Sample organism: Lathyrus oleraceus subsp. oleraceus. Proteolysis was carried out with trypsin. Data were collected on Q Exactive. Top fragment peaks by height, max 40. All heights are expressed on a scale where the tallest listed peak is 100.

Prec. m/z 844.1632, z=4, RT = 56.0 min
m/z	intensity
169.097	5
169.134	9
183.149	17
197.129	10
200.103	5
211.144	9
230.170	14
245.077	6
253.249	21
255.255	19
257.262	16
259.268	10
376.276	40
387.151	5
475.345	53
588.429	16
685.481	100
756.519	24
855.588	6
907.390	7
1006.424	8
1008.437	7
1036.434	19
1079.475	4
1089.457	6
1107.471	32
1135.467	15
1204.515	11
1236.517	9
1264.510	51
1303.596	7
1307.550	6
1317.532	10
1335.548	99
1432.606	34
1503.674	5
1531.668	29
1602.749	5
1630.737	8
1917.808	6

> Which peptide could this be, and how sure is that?
(ac)-ADPEHREEEEAPVVGDDEDTGAQVAPIVK(tmt) (prob. 99%)

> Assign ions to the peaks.
376.28: y1, 475.35: y2, 588.43: y3, 685.48: y4, 756.52: y5, 855.59: y6, 1006.42: b8, 1135.47: b9, 1264.51: b10, 1335.55: b11, 1432.61: b12, 1531.67: b13, 1630.74: b14, 1917.81: b17, 1317.53: b11-18, 1107.47: a9, 1236.52: a10, 1307.55: a11, 1503.67: a13, 1602.75: a14, 169.10: internal AP, 169.13: internal PV-28, 183.15: internal PI-28, 197.13: internal PV, 200.10: internal AQ, 211.14: internal PI, 245.08: internal DE, 387.15: internal VGDD, 230.17: whole tag

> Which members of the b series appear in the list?
b8, b9, b10, b11, b12, b13, b14 and b17.